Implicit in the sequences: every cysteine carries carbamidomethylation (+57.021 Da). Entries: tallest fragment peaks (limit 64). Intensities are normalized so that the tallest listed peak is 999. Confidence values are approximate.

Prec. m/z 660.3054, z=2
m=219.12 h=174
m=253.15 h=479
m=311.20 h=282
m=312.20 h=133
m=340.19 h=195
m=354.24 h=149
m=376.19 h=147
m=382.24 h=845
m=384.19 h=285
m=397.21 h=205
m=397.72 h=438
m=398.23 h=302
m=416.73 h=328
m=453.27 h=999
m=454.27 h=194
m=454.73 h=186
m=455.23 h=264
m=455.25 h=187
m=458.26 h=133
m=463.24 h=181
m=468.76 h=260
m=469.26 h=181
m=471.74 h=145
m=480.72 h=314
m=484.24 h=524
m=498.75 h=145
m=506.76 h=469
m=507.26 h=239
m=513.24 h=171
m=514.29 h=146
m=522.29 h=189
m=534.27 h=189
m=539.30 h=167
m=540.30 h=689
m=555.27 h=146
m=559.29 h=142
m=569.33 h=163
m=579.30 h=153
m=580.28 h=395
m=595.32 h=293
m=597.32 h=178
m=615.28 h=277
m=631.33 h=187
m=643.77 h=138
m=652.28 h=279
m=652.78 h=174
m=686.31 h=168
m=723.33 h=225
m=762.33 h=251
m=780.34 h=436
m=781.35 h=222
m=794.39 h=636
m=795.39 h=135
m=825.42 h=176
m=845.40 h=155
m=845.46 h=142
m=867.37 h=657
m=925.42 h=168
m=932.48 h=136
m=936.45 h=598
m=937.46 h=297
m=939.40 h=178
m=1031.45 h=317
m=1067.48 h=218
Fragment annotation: y2 = 253.15; b4 = 311.20; a5 = 354.24; b5 = 382.24; y3 = 384.19; b6 = 453.27; b6 13C = 454.27; b7-H2O = 522.29; b7 = 540.30; a8 = 569.33; b8-H2O = 579.30; b8 = 597.32; y6 = 723.33; y7-H2O = 762.33; y7 = 780.34; y7 13C = 781.35; y8 = 867.37; b11 = 936.45; b11 13C = 937.46; b12 = 1067.48
Proposed peptide: AAPAAASGPNQMSF
Conf.: 0.99
Modified residues: none
Calculated monoisotopic mass: 1318.5976 Da
Explained intensity: 43%
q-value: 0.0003
Observed mass: 1318.596 Da
Cleavage: one end was not made by the enzyme

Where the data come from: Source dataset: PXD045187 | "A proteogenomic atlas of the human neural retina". Taxonomy: Homo sapiens. Experimental condition: material: neural retina; clinical group: healthy (no visual impairment). The digest was prepared with chymotrypsin. Mass spectrometer used: timsTOF Pro 2. Fragments were measured at unit resolution, so match them within 0.5 m/z.